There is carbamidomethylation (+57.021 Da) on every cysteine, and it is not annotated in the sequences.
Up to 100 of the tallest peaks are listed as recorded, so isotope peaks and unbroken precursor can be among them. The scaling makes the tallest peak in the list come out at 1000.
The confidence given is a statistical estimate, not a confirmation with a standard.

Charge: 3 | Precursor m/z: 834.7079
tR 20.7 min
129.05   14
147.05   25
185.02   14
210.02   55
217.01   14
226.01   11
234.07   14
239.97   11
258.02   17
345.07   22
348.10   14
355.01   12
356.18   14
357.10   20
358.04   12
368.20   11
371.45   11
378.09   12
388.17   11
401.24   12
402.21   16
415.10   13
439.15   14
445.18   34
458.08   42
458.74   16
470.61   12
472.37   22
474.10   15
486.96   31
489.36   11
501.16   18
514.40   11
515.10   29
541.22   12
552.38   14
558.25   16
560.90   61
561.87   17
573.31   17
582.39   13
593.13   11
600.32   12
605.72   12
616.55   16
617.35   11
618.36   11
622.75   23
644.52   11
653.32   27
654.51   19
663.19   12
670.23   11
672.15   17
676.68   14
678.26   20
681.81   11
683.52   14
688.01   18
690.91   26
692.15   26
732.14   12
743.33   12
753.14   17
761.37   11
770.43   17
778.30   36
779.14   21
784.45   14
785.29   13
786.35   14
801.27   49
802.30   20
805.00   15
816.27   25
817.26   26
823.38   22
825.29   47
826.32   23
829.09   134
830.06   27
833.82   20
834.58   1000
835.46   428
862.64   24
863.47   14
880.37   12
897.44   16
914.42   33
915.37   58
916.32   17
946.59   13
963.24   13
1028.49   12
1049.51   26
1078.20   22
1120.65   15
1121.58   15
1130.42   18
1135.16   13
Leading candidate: RTNDANEISEQTDIHSNNDNSK (prob. 99%)
Modifications: none
Theoretical neutral mass: 2501.1015 Da
Precursor mass error: +0.2 ppm
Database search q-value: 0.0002
Source protein: Chromatin structure-remodeling complex protein RSC3 (RSC3, Q06639)
Protein positions: 723-744
Taxon: Saccharomyces cerevisiae
Neutral mass: 2501.102 Da
Order not fixed by the main ion series: R1-T2, N3-A5, N6-E7, S9-E10, T12-D13, S16-D19
Fragment matches: 147.05 [y1], 234.07 [y2], 258.02 [b2], 348.10 [y3], 401.24 [b7(2+)], 445.18 [y4-18], 541.22 [b5-17], 558.25 [b5], 622.75 [y11(2+)], 778.30 [y7], 779.14 [y7 isotope], 801.27 [b7], 802.30 [b7 isotope], 914.42 [b8], 915.37 [y8], 916.32 [y8 isotope], 1028.49 [y9], 1078.20 [b19(2+)], 1130.42 [b10], 1135.16 [b20(2+)]

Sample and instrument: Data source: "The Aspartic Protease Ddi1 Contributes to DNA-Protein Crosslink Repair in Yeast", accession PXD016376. Origin (species): Saccharomyces cerevisiae. The sample was digested using trypsin. Instrument: Orbitrap Fusion; fragmentation: HCD. Fragment m/z values are accurate only to about 0.5.